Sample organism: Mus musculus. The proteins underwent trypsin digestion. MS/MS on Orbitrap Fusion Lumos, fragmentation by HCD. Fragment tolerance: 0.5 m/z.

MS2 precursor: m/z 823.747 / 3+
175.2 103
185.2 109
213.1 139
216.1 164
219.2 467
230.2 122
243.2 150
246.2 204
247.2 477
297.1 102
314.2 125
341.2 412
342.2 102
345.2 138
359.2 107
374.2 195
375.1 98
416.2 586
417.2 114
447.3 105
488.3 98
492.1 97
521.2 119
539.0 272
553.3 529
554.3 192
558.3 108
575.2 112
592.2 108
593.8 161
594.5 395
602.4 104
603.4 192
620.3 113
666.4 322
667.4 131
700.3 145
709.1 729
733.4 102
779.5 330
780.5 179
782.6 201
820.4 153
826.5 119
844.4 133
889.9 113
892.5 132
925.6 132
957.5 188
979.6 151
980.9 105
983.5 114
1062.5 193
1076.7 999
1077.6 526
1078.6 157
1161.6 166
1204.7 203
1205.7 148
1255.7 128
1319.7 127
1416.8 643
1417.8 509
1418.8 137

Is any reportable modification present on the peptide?
No, none.

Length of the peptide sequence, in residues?
The peptide is 23 residues long.

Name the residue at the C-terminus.
R, that is, arginine.

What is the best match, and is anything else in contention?
VFMNQAGASFPDQPSLLLHGPSR
How sure: 99%

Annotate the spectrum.
1076.7 -> y10, 709.1 -> y13^2, 1416.8 -> y13, 416.2 -> y4, 553.3 -> y5, 1077.6 -> y10 isotope, 1417.8 -> y13 isotope, 247.2 -> b2, 219.2 -> a2, 341.2 -> y3-H2O, 779.5 -> y7, 666.4 -> y6, 539.0 -> y10^2, 1204.7 -> y11, 782.6 -> y14^2, 554.3 -> y5 isotope, 780.5 -> y7 isotope, 593.8 -> y17^3 or y11-H2O^2, 979.6 -> y9, 1205.7 -> y11 isotope, 892.5 -> y8, 925.6 -> y18^2, 667.4 -> y6 isotope, 1319.7 -> y12, 417.2 -> y4 isotope, 620.3 -> b5, 889.9 -> y17^2, 359.2 -> y3, 175.2 -> y1, 492.1 -> b4

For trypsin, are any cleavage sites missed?
None were missed.

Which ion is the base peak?
m/z: 1076.7 | Ion: y10 | Description: the last 10 residues (PSLLLHGPSR), charge 1+